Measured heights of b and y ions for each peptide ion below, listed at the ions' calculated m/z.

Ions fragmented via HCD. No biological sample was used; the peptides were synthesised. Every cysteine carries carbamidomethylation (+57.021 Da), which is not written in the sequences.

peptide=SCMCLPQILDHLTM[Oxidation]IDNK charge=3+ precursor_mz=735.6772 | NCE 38
131.081/14 y2²⁺
147.113/14 y1
248.070/100 b2
261.156/40 y2
376.183/17 y3
379.110/15 b3
489.267/9 y4
494.250/3 y8²⁺
539.141/5 b4
608.306/1 y10²⁺
636.302/3 y5
664.848/3 y11²⁺
728.877/1 y12²⁺
737.350/9 y6
777.403/18 y13²⁺
833.945/2 y14²⁺
850.434/7 y7
987.493/9 y8
1102.520/8 y9
1103.505/4 b9
1215.604/7 y10
1328.688/3 y11
1553.799/3 y13

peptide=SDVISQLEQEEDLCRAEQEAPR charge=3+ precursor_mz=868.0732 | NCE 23
203.066/5 b2
272.172/1 y2
302.135/51 b3
343.209/2 y3
415.219/15 b4
472.251/1 y4
478.749/1 y8²⁺
502.251/5 b5
558.764/2 y9²⁺
600.310/1 y5
615.306/4 y10²⁺
630.309/5 b6
672.820/4 y11²⁺
729.353/1 y6
737.341/5 y12²⁺
743.393/6 b7
800.390/1 y7
801.862/7 y13²⁺
865.892/16 y14²⁺
872.436/2 b8
930.413/41 y15²⁺
937.433/1 b16²⁺
986.955/38 y16²⁺
1000.495/1 b9
1001.955/1 b17²⁺
1050.984/23 y17²⁺
1065.984/1 b18²⁺
1094.500/100 y18²⁺
1129.537/1 b10
1130.505/1 b19²⁺
1151.042/25 y19²⁺
1166.024/1 b20²⁺
1200.577/2 y20²⁺
1229.606/1 y10
1258.090/1 y21²⁺
1258.580/1 b11
1373.607/1 b12

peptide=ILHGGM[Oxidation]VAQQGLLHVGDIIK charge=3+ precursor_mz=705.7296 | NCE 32
147.113/70 y1
187.144/11 y3²⁺
227.175/41 b2
260.197/42 y2
364.234/95 b3
373.281/36 y3
391.232/56 y7²⁺
398.213/11 b8²⁺
447.774/26 y8²⁺
488.308/12 y4
526.271/8 b10²⁺
532.827/10 y10²⁺
545.329/54 y5
554.782/18 b11²⁺
625.313/35 b6
644.398/60 y6
696.404/30 y13²⁺
724.381/37 b7
736.396/12 b14²⁺
745.938/10 y14²⁺
781.457/100 y7
785.930/8 b15²⁺
795.418/35 b8
871.954/81 b17²⁺
876.477/33 y17²⁺
894.541/61 y8
923.477/14 b9
928.496/30 b18²⁺
945.007/34 y18²⁺
1001.549/8 y19²⁺
1007.625/15 y9
1051.535/10 b10
1064.646/62 y10
1108.557/27 b11
1192.705/21 y11
1221.641/15 b12
1320.763/12 y12
1334.725/13 b13
1391.801/8 y13

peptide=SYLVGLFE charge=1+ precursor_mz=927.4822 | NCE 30
251.103/26 b2
295.129/39 y2
364.187/100 b3
463.255/43 b4
465.234/14 y4
520.277/55 b5
564.303/27 y5
633.361/51 b6
677.387/9 y6
780.429/25 b7

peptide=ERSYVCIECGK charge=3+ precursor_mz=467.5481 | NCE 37
147.113/17 y1
204.134/35 y2
247.107/1 y4²⁺
286.151/12 b2
303.649/1 y5²⁺
318.161/1 b5²⁺
364.165/73 y3
373.183/31 b3
383.665/1 y6²⁺
493.208/51 y4
519.240/5 b8²⁺
536.246/100 b4
606.292/35 y5
635.315/50 b5
766.322/19 y6
795.345/11 b6